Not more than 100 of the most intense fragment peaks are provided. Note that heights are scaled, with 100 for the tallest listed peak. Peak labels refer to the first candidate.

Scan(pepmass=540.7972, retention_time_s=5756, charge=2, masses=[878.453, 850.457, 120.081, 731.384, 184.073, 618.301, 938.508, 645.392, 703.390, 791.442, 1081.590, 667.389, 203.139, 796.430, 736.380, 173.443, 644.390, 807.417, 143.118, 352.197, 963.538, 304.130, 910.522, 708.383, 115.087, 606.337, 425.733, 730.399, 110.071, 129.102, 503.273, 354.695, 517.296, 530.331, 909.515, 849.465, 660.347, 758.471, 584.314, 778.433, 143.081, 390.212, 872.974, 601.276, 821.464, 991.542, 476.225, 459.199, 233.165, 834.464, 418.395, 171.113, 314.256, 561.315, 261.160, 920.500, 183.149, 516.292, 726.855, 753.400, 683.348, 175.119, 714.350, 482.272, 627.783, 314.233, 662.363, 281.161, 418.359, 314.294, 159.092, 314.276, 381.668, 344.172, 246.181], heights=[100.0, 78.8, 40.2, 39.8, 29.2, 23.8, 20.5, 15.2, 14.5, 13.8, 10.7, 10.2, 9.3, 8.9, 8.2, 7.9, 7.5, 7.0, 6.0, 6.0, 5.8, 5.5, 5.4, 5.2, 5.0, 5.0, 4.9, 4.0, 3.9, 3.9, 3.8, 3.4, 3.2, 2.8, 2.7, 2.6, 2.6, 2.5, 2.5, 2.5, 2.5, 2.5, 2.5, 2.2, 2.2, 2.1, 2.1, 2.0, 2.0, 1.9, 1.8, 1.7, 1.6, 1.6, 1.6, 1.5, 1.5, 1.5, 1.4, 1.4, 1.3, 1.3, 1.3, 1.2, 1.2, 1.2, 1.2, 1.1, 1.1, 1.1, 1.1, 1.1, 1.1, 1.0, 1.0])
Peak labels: 203.139 [y2] | 791.442 [y7] | 938.508 [y8] | 143.081 [b2] | 503.273 [b5] | 618.301 [b6] | 731.384 [b7] | 878.453 [b8] | 991.542 [b9] | 920.500 [y8-H2O] | 601.276 [b6-NH3] | 714.350 [b7-NH3] | 115.087 [a2] | 703.390 [a7] | 850.457 [a8] | 963.538 [a9] | 233.165 [internal LF-CO] | 261.160 [internal LF] | 476.225 [internal FGRD] | 120.081 [imm F]
Proposed sequence: AAFGRDLFLA (secure, 99%)
Modifications: none | Calculated monoisotopic mass: 1079.5764 Da | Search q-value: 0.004 | Protein's organism: Homo sapiens

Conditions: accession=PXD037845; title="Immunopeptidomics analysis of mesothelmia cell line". Origin (species): Homo sapiens. HLA class I immunopeptidome of a patient-derived epithelioid mesothelioma cell line, explored to find candidate tumor antigens (cancer testis antigens, endogenous retrovirus-derived and modified peptides) for vaccines. HLA-I peptides were immunoprecipitated from one cell line and fractionated into 10 pooled RP-HPLC fractions, each analysed by LC-MS/MS. Digestion protocol: none (no protease). The mass spectrometer was Orbitrap Fusion.